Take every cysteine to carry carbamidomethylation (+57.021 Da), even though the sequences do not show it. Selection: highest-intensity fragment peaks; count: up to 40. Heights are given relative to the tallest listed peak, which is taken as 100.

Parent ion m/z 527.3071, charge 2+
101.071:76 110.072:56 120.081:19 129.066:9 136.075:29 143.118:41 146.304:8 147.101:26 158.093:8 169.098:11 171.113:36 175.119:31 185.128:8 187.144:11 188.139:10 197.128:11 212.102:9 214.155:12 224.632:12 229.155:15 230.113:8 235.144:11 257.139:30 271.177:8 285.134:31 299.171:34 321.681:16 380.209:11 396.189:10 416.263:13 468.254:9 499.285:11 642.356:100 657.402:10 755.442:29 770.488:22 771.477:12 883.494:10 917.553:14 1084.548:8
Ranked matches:
1) GLQLPEQLR [very strong, 99%]
Explained intensity: 48%; Bond coverage: 5 of 8; Protein: Cytoplasmic dynein 2 light intermediate chain 1 (D1BLIC, Q7XA07); Species: Chlamydomonas reinhardtii; Precursor neutral mass: 1052.600 Da
What each peak is:
m/z 175.119: y_1
m/z 416.263: y_3
m/z 642.356: y_5
m/z 321.681: y_5²⁺
m/z 755.442: y_6
m/z 883.494: y_7
m/z 171.113: b_2
m/z 299.171: b_3
m/z 158.093: y_1-NH3
m/z 143.118: a_2
m/z 271.177: a_3
m/z 101.071: imm(Q)

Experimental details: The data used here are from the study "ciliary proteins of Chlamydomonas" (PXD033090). The biological material was derived from Chlamydomonas reinhardtii. Experimental condition: strain: 21gr (CC-1690, mt+); genotype: wild type; material: cilia. Proteins were cut into peptides with trypsin. Acquisition details: instrument Q Exactive HF, fragmentation HCD.